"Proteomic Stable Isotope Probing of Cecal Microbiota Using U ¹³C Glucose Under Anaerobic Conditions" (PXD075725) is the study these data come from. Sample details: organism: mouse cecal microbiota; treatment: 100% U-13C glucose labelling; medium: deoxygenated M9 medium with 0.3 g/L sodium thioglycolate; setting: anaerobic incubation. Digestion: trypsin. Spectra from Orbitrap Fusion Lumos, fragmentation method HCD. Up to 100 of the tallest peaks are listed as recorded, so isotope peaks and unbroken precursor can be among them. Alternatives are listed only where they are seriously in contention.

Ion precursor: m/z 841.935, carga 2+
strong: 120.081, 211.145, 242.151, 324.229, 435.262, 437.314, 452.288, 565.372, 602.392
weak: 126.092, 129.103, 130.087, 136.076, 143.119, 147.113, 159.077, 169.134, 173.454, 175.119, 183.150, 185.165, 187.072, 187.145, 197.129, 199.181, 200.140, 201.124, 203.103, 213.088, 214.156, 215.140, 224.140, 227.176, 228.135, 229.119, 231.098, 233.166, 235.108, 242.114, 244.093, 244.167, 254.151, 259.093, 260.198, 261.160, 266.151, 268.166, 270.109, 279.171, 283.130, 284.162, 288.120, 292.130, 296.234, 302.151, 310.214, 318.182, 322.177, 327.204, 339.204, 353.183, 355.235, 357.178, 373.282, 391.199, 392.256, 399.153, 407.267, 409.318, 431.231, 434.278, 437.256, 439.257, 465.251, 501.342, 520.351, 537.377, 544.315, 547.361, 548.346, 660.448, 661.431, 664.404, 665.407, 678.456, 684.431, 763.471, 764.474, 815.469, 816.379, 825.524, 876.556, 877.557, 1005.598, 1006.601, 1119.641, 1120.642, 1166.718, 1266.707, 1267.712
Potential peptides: {"DATEFNEIVYQILK": "firm"}
Mods: none; Theoretical neutral mass: 1681.8563 Da; Share of listed intensity explained: 21%; Neutral mass: 1681.855 Da
Annotation: 120.081 -> F immonium, 129.103 -> y1-H2O, 130.087 -> y1-NH3, 136.076 -> Y immonium, 147.113 -> y1, 159.077 -> a2, 187.072 -> b2, 260.198 -> y2, 270.109 -> b3-H2O, 288.120 -> b3, 373.282 -> y3, 399.153 -> b4-H2O, 501.342 -> y4, 664.404 -> y5, 665.407 -> y5+i, 763.471 -> y6, 764.474 -> y6+i, 876.556 -> y7, 877.557 -> y7+i, 1005.598 -> y8, 1006.601 -> y8+i, 1119.641 -> y9, 1120.642 -> y9+i, 1266.707 -> y10, 1267.712 -> y10+i